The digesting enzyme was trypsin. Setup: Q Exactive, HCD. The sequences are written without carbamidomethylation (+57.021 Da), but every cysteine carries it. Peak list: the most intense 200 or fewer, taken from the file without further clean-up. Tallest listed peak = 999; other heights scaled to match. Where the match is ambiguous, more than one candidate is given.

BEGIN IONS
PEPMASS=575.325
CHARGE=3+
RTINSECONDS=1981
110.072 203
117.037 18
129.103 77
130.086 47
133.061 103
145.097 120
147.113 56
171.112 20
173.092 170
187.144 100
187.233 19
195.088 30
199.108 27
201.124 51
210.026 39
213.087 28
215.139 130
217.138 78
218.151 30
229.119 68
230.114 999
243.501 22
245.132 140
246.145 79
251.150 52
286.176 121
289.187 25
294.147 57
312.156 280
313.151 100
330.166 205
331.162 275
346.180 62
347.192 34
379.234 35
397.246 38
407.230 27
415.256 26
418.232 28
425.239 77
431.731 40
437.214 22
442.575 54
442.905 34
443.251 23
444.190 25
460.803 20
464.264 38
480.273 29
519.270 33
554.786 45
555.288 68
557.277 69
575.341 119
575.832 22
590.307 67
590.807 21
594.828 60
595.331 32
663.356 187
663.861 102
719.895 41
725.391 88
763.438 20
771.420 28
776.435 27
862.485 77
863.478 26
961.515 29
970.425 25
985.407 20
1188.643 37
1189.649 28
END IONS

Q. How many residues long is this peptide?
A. It has 17 residues.

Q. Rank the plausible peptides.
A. TALIHGGLVHGLHEAAK
Conf.: confident
Lower-ranked matches: n/a

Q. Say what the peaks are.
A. 110.072 imm(H); 663.356 y13 2+; 173.092 b2; 286.176 b3; 145.097 y3 2+; 663.861 y13 2+ isotope; 725.391 y7; 862.485 p 2+; 129.103 y1-H2O; 555.288 y5; 594.828 y12 2+; 147.113 y1; 201.124 y2-NH3; 130.086 y1-NH3; 719.895 y14 2+; 431.731 y8 2+; 1188.643 y12; 595.331 y12 2+ isotope; 218.151 y2; 961.515 y9; 418.232 y4; 1189.649 y12 isotope; 776.435 y15 2+; 289.187 y3; 437.214 internal GLHE; 763.438 b8

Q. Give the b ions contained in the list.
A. b2, b3 and b8.

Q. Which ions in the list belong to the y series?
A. y1, y2, y3, y4, y5, y7, y8, y9, y12, y13, y14 and y15.

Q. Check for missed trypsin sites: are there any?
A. No missed sites.

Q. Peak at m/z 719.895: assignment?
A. For m/z 719.895, the assignment is y14 2+: the last 14 residues (IHGGLVHGLHEAAK), charge 2+.